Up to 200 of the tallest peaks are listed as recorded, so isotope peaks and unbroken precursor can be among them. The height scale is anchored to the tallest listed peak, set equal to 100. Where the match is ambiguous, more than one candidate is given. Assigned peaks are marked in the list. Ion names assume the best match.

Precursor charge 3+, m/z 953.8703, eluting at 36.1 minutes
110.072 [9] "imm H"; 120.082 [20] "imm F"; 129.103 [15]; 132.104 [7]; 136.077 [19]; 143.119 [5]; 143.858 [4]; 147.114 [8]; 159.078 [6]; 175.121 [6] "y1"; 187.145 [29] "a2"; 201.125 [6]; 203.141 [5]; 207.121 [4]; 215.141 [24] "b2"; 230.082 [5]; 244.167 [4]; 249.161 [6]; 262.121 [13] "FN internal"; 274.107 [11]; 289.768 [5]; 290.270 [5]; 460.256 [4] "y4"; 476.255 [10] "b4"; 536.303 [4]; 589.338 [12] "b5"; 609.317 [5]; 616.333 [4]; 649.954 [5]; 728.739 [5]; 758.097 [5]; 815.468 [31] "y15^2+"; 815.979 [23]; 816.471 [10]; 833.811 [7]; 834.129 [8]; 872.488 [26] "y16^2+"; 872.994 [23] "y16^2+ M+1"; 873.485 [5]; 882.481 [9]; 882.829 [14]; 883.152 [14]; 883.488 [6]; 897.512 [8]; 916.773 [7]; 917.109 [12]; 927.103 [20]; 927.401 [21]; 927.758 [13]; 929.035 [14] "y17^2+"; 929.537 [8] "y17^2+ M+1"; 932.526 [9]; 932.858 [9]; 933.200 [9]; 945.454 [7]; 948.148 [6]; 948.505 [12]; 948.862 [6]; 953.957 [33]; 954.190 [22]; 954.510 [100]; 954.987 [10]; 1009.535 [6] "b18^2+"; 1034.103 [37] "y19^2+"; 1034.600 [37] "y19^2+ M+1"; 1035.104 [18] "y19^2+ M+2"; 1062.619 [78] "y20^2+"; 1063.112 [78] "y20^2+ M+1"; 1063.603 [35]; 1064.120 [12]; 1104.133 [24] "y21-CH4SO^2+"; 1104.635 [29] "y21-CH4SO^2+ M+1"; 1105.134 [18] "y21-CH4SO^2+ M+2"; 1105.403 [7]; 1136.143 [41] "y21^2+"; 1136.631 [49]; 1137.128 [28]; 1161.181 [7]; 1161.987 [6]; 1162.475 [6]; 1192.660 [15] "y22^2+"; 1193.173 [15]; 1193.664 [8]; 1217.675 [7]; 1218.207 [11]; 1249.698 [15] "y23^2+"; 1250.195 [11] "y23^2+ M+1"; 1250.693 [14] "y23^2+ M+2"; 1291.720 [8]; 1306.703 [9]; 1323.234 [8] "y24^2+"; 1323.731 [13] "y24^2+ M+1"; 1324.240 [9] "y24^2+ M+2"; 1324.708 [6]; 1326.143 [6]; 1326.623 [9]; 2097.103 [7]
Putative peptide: TLFNLM(ox)GPLLNPARPTHQILGVPTSR
How sure: almost certain
Elemental formula: C128H211N37O35S; Calculated mass: 2858.5589 Da; Bond coverage: 12 of 25; Protein: Anthranilate phosphoribosyltransferase (trpD, A0A4P6HNZ5); Residues whose order the peaks leave open: T1-L2, P8-L9, P12-Q18, I19-V22, P23-S25

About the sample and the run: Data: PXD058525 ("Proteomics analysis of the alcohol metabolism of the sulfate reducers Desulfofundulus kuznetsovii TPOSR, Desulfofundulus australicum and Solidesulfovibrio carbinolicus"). Recorded for this sample: material: cells; genotype: wild type; treatment: electron donor: methanol; dose: 20 mM; medium: sulfate basal medium with cobalt and vitamin B12; time: mid-exponential phase. Proteins were digested with trypsin. For these measurements the instrument was Orbitrap Exploris 480 and fragmentation was done by HCD.